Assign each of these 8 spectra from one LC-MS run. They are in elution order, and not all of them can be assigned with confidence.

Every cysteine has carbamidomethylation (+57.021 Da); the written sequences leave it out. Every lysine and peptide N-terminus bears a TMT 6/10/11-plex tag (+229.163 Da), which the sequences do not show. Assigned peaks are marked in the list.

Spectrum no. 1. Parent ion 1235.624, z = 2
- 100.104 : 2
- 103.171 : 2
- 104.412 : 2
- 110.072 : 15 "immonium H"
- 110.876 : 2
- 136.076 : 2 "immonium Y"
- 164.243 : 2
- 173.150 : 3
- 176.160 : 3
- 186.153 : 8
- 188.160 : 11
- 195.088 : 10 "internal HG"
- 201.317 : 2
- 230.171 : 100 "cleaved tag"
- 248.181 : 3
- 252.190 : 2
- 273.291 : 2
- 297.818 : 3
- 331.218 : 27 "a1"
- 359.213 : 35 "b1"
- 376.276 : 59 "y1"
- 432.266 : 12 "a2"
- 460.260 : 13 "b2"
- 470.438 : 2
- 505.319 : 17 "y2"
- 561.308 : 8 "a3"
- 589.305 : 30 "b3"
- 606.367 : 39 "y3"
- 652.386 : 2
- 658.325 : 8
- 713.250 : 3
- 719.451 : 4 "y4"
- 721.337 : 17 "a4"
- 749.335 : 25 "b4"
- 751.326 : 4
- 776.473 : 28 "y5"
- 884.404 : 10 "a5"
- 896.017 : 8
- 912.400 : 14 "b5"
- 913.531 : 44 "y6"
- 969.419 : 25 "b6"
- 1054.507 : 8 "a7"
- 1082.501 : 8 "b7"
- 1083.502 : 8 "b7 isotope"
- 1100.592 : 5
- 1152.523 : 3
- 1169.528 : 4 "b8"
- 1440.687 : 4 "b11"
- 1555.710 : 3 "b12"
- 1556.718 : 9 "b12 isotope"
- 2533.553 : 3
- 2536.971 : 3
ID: ETECYGLSSLADHGITEK as its M+2 isotope (confidence 99%)
Modifications: only the fixed ones
Explained intensity: 87%
From protein: Protein phosphatase 1 regulatory subunit 3A (Ppp1r3a, Q99MR9)
Neutral mass: 2469.233 Da (M+2 peak)

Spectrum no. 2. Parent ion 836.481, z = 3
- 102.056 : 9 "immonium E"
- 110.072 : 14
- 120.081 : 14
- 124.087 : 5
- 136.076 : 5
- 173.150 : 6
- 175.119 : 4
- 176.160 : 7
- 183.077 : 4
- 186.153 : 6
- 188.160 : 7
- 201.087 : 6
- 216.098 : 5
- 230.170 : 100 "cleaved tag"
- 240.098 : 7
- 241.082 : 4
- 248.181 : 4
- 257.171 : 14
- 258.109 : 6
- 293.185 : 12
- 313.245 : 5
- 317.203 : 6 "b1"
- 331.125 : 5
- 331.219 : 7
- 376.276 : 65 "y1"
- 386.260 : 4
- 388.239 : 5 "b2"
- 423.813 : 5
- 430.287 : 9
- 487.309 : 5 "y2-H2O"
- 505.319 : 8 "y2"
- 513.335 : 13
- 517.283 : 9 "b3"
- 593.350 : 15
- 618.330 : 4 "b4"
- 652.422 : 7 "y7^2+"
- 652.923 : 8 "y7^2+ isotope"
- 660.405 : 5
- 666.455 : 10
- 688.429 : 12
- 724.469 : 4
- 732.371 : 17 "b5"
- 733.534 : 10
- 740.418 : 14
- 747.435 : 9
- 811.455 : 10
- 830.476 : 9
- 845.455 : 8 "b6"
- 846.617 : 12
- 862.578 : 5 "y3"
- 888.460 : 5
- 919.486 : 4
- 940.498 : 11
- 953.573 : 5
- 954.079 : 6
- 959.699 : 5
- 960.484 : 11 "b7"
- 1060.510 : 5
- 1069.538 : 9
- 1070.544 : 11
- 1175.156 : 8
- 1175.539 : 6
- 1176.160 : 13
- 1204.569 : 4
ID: SAETNIDQDITNLKEK as its M+1 isotope (confidence 85%); else something else (confidence 15%)
Modifications: only the fixed ones
Explained intensity: 42%
From protein: Dystonin (Dst, Q91ZU6)
Neutral mass: 2506.421 Da (M+1 peak)

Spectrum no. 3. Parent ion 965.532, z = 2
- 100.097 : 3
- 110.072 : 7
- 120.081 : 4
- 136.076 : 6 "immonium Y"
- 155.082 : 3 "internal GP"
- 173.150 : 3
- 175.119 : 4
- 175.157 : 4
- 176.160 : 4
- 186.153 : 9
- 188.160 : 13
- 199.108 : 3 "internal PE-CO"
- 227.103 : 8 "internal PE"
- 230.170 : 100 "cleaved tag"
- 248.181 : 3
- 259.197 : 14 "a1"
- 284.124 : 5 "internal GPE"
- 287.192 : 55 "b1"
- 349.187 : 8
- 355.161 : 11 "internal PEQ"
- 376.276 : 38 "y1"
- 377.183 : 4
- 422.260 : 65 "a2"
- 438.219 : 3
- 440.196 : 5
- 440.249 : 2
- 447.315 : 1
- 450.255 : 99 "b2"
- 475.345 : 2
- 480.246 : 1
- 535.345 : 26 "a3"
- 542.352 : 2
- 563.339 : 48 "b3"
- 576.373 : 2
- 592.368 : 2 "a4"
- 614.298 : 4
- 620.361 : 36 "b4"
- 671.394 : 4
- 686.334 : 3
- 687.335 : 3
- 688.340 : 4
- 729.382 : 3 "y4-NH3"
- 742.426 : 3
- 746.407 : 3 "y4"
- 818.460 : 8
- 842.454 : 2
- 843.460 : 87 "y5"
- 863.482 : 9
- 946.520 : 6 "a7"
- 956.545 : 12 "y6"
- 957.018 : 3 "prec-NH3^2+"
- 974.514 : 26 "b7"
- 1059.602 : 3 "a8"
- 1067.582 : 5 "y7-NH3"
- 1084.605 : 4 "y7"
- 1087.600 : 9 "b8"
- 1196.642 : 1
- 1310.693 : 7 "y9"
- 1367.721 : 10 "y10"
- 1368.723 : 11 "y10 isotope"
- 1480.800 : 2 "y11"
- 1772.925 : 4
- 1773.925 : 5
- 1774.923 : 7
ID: GYLGPEQLPD(-18.01)CLK (confidence 90%)
Modifications: dehydration on D10
Explained intensity: 83%
From protein: Malate dehydrogenase, mitochondrial (Mdh2, P08249)
Neutral mass: 1929.049 Da

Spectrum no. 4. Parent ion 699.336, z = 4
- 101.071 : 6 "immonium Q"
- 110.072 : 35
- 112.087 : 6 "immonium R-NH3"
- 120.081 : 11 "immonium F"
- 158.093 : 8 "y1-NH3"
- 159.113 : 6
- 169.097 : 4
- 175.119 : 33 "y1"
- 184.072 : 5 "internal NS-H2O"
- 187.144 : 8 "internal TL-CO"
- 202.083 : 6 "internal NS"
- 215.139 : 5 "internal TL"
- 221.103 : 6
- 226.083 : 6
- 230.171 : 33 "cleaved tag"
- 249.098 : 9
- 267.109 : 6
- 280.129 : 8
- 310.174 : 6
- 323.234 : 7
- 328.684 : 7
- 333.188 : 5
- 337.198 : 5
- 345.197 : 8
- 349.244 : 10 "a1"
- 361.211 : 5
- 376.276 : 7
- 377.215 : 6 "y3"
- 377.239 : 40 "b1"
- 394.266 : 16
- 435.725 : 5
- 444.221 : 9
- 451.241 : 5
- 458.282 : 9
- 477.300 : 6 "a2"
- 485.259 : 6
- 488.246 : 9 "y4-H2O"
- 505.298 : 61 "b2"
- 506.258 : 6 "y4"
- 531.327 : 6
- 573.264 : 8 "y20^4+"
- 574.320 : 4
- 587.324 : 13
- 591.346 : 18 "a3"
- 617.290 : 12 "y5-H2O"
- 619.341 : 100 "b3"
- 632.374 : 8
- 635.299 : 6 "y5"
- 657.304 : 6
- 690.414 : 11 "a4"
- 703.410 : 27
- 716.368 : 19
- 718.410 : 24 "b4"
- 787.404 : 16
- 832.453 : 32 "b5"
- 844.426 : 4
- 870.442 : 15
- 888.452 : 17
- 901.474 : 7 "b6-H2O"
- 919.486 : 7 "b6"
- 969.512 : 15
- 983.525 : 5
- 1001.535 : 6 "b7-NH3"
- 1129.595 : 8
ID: FQNVNSVTLFVQSNQGEEETTR plus a calcium ion in place of two protons (+37.947 Da), site not determined (confidence 40%); else something else (confidence 60%)
Neutral mass: 2793.315 Da

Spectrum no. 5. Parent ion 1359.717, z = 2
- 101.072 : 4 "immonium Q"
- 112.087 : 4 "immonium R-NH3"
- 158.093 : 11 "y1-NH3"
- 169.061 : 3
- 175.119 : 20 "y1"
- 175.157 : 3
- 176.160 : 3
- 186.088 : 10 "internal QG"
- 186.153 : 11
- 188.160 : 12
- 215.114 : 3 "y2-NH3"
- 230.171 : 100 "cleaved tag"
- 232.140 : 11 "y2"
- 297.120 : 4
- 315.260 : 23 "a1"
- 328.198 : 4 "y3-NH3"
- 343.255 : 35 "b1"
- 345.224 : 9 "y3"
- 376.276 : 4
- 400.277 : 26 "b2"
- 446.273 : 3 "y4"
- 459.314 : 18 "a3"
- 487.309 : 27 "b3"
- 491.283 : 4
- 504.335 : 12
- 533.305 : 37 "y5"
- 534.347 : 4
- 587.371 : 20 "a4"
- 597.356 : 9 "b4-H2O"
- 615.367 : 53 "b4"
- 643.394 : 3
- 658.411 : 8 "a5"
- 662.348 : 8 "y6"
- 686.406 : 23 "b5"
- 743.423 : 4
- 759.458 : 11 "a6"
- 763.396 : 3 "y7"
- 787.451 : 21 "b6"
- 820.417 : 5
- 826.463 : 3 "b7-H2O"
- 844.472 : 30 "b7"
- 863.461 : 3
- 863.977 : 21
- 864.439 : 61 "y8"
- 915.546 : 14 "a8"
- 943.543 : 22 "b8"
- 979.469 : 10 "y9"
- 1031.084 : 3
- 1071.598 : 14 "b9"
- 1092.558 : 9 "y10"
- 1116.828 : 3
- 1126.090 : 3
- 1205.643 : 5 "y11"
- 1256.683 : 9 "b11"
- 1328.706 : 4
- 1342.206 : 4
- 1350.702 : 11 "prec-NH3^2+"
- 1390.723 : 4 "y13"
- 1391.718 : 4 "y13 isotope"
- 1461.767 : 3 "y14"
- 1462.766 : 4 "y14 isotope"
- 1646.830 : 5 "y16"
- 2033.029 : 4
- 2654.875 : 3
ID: LGSQATGVQGQAGQLLDTTESTLGR as its M+1 isotope (confidence 99%)
Modifications: only the fixed ones
Explained intensity: 85%
From protein: Laminin subunit alpha-5 (Lama5, Q61001)
Neutral mass: 2717.419 Da (M+1 peak)

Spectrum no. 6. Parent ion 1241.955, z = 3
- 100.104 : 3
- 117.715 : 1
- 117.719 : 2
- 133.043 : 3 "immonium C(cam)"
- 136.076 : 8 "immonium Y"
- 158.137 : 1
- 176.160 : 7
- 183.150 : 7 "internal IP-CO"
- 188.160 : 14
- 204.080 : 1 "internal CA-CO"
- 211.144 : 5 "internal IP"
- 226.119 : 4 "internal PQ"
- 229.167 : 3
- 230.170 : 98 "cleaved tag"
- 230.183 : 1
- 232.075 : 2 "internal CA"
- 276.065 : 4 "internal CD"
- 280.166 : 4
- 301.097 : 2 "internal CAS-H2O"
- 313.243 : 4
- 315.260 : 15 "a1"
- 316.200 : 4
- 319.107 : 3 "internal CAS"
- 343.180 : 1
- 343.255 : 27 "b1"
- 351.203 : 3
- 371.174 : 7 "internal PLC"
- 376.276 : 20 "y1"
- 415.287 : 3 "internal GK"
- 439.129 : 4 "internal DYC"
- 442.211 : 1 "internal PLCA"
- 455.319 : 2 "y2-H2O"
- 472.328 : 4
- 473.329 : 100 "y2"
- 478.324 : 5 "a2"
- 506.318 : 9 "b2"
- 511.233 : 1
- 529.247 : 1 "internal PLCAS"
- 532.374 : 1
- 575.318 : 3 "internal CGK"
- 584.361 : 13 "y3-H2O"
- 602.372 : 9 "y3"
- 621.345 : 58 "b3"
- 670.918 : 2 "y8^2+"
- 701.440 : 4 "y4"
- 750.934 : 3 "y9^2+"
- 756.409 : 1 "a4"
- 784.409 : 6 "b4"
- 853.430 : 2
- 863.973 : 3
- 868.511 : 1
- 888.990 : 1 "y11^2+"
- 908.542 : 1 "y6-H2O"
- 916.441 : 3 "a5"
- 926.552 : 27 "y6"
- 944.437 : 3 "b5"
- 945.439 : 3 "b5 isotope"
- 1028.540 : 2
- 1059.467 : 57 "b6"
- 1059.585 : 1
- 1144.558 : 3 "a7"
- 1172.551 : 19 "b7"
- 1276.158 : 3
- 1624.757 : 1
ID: LYDYCDIPLCASASSFECGKPQVEPK as its M+2 isotope (confidence 99%)
Modifications: only the fixed ones
Explained intensity: 89%
From protein: Plasminogen (Plg, P20918)
Neutral mass: 3722.843 Da (M+2 peak)

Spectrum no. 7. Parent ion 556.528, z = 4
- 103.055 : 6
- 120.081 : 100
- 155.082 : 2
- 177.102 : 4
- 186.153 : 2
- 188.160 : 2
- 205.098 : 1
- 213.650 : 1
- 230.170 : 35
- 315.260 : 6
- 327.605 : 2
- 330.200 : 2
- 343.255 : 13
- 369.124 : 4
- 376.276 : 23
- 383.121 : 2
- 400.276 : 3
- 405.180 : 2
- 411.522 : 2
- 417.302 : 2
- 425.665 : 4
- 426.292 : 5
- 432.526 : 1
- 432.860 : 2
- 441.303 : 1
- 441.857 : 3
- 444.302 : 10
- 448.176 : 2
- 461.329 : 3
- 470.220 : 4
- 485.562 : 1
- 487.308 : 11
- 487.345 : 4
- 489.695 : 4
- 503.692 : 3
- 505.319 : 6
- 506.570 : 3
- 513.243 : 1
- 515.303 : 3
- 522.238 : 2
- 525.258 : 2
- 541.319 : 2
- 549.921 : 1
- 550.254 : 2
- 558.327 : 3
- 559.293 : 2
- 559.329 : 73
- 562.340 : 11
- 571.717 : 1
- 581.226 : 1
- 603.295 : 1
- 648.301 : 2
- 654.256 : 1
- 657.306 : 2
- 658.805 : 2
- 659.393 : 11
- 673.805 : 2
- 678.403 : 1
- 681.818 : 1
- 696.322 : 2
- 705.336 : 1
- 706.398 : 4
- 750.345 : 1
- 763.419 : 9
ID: none found
Neutral mass: 2222.083 Da

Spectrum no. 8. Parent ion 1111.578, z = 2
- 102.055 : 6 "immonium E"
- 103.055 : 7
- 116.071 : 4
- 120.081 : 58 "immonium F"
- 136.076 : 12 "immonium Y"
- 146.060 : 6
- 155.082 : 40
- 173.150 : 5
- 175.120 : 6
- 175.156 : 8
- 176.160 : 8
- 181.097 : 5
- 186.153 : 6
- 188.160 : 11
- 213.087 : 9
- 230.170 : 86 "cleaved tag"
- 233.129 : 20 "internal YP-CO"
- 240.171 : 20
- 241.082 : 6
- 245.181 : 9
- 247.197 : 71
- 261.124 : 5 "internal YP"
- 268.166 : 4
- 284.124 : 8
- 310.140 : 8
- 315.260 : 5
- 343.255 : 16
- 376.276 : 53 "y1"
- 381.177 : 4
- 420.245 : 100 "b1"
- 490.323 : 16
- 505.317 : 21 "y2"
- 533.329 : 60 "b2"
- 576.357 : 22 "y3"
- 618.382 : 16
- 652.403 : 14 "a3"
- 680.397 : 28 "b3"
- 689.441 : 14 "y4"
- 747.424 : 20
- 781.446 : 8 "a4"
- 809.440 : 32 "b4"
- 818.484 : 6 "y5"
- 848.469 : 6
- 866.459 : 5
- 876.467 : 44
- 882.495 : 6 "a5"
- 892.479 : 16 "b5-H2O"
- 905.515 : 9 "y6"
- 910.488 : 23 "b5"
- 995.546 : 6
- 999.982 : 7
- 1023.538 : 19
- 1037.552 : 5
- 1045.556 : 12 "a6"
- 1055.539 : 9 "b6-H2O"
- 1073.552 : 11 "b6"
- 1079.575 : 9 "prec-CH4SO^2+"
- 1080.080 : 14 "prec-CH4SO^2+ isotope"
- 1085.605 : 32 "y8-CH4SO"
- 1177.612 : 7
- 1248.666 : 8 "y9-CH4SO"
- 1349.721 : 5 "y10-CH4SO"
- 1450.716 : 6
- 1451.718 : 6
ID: W(+3.99)LFETYPM(+15.99)SELAEK (confidence 85%); else something else (confidence 15%)
Modifications: oxidation to kynurenine on W1 and oxidation on M8
Explained intensity: 62%
From protein: Xin actin-binding repeat-containing protein 1 (Xirp1, O70373)
Neutral mass: 2221.141 Da

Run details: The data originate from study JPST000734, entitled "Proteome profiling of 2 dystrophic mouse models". Organism(s): Mus musculus. Recorded for this sample: strain: C57BL/6 background; material: tibialis anterior muscle; health: mixed: healthy and Duchenne muscular dystrophy models; multiplexed genotypes: wild type, mdx, mdx52 (3 mice each); fraction: IEF fraction 39. Protein digestion was performed with trypsin. Instrument: Q Exactive (fragmentation by HCD).